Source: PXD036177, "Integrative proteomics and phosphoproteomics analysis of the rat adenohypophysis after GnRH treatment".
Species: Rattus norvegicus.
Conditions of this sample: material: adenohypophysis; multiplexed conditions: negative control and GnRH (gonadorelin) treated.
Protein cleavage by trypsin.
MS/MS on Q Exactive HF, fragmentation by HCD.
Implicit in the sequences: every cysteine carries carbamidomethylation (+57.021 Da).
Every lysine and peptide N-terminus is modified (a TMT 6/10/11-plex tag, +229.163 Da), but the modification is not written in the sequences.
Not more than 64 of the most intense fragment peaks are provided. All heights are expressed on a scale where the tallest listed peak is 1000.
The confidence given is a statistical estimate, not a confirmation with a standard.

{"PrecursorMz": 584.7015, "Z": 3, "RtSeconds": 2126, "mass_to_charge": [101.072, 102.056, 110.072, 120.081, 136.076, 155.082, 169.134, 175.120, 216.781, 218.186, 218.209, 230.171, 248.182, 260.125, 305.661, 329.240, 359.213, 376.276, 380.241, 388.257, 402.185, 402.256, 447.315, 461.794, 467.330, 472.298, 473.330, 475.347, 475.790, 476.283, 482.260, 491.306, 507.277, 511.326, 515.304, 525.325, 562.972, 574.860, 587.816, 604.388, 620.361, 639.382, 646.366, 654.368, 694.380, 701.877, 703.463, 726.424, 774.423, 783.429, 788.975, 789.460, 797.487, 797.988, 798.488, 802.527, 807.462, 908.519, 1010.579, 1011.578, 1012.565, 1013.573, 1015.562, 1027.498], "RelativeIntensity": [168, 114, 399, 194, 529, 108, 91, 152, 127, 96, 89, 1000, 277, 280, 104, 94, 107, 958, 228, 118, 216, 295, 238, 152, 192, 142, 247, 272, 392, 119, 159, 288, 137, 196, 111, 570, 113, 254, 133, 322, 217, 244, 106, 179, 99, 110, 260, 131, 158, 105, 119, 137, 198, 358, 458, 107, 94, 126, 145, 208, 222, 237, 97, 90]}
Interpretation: KSEFVVEVK, firm, 99%
Modifications: only the fixed ones; Formula: C73[13C]12H141N14[15N]3O21; Calculated mass: 1751.0802 Da; Error: +1.4 ppm; Intensity explained: 36%; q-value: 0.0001; Taxon: Rattus norvegicus
Annotation: 102.056: E immonium, 120.081: F immonium, 230.171: whole tag, 376.276: y1, 402.256: b3++, 475.347: y2, 475.790: b4++, 525.325: b5++, 574.860: b6++, 604.388: y3, 639.382: b7++, 703.463: y4, 802.527: y5